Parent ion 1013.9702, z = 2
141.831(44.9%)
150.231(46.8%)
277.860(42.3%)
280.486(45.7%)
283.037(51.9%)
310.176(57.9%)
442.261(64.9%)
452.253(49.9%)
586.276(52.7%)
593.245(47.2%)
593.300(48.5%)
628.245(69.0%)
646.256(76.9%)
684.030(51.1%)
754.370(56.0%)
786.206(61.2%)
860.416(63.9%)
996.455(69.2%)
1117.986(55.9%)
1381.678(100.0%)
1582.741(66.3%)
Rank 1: GSYHGGSPQTMGLTSNAAYK (confidence 90%)
Chemical formula: C86H131N25O30S; Theoretical neutral mass: 2025.9214 Da; Mass error: +2.2 ppm; Backbone bonds with an ion: 6 of 19
Interpreted peaks: 310.176: y2 | 452.253: y4 | 628.245: b7-H2O | 646.256: b7 | 754.370: y7 | 860.416: y17(2+) | 1381.678: y13 | 1582.741: y16

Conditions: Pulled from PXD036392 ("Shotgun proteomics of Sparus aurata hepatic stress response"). The sample was taken from Sparus aurata. Recorded for this sample: material: liver; trial: net handling; time: 45 days. Proteins were subjected to digestion with trypsin. The spectra were recorded on Q Exactive.